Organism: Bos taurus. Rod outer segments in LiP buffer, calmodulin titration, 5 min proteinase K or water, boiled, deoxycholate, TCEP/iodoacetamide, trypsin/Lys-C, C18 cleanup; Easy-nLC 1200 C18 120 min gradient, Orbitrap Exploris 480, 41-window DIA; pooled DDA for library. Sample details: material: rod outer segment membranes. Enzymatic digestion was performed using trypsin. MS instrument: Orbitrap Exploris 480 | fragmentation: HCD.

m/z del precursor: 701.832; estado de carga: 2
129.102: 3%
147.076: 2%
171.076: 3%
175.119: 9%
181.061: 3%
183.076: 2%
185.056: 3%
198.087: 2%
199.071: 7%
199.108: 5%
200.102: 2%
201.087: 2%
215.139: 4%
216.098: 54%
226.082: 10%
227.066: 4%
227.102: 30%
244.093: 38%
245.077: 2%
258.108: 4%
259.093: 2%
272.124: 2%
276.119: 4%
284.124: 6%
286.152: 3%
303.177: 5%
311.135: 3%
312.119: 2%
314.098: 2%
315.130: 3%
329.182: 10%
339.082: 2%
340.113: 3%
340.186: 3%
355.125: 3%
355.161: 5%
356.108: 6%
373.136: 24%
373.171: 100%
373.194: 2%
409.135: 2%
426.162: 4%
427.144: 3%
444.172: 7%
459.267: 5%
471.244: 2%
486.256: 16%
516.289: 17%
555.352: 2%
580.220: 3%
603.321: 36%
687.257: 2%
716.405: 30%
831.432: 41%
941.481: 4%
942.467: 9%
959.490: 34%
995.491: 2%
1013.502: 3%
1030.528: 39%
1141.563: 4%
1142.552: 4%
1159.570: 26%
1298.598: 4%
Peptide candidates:
1. NEEAQDLSGGVQR	99%
PTMs: none
Calculated monoisotopic mass: 1401.6484 Da
Intensity explained: 79%
Source protein: Retinal-specific phospholipid-transporting ATPase ABCA4 (ABCA4, F1MWM0)
Interpreted peaks:
129.102: 3% <unknown>
147.076: 2% <unknown>
171.076: 3% <unknown>
175.119: 9% <y1+>
181.061: 3% <unknown>
183.076: 2% <int EA-H2O>
185.056: 3% <unknown>
198.087: 2% <unknown>
199.071: 7% <unknown>
199.108: 5% <unknown>
200.102: 2% <int AQ>
201.087: 2% <int EA>
215.139: 4% <unknown>
216.098: 54% <a2+>
226.082: 10% <b2-H2O+>
227.066: 4% <b2-NH3+>
227.102: 30% <unknown>
244.093: 38% <b2+>
245.077: 2% <unknown>
258.108: 4% <unknown>
259.093: 2% <int EE>
272.124: 2% <unknown>
276.119: 4% <unknown>
284.124: 6% <unknown>
286.152: 3% <y2-NH3+>
303.177: 5% <y2+>
311.135: 3% <unknown>
312.119: 2% <unknown>
314.098: 2% <unknown>
315.130: 3% <int AQD>
329.182: 10% <unknown>
339.082: 2% <unknown>
340.113: 3% <unknown>
340.186: 3% <unknown>
355.125: 3% <b3-H2O+>
355.161: 5% <unknown>
356.108: 6% <b3-NH3+>
373.136: 24% <b3+>
373.171: 100% <int DLSG>
373.194: 2% <unknown>
409.135: 2% <unknown>
426.162: 4% <b4-H2O+>
427.144: 3% <b4-NH3+>
444.172: 7% <b4+>
459.267: 5% <y4+>
471.244: 2% <y9-H2O++>
486.256: 16% <unknown>
516.289: 17% <y5+>
555.352: 2% <unknown>
580.220: 3% <unknown>
603.321: 36% <y6+>
687.257: 2% <b6+>
716.405: 30% <y7+>
831.432: 41% <y8+>
941.481: 4% <y9-H2O+>
942.467: 9% <y9-NH3+>
959.490: 34% <y9+>
995.491: 2% <unknown>
1013.502: 3% <y10-NH3+>
1030.528: 39% <y10+>
1141.563: 4% <y11-H2O+>
1142.552: 4% <y11-NH3+>
1159.570: 26% <y11+>
1298.598: 4% <unknown>